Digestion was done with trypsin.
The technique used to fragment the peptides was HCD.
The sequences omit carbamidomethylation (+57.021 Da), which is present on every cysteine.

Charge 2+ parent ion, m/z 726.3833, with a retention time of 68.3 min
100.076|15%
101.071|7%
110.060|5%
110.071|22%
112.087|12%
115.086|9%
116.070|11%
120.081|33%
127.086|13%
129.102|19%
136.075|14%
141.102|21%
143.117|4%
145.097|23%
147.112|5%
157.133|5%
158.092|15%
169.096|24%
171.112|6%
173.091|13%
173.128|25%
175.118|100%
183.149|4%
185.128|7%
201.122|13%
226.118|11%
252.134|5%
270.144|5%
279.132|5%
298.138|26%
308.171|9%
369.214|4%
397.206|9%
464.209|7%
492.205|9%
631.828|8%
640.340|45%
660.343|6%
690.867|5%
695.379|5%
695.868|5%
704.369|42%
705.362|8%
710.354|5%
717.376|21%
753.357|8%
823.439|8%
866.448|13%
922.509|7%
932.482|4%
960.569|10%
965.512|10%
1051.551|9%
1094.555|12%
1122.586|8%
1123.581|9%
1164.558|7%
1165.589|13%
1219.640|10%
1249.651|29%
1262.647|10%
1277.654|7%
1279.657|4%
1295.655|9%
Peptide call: ATPAEVLANAFGLR and a sodium ion in place of a proton (+21.982 Da), position not fixed by the fragments
Assignment confidence: 0.90
Neutral mass: 1450.752 Da
Peak assignments:
112.087	imm. R-NH3
120.081	imm. F
141.102	internal PA-CO
143.117	internal GL-CO
145.097	a2+
157.133	internal LA-CO
158.092	y1-NH3+
169.096	internal PA
171.112	internal GL
173.091	b2+
175.118	y1+
185.128	internal LA
252.134	b3-H2O+
270.144	b3+
464.209	a5+
492.205	b5+
631.828	y12-NH3++
640.340	y12++
660.343	y6-NH3+
690.867	y13++
704.369	b7+
717.376	p-H2O++
960.569	y9+
1094.555	y10-NH3+
1164.558	b12+
1165.589	y11-NH3+
1249.651	a13+
1262.647	y12-NH3+
1277.654	b13+
1279.657	y12+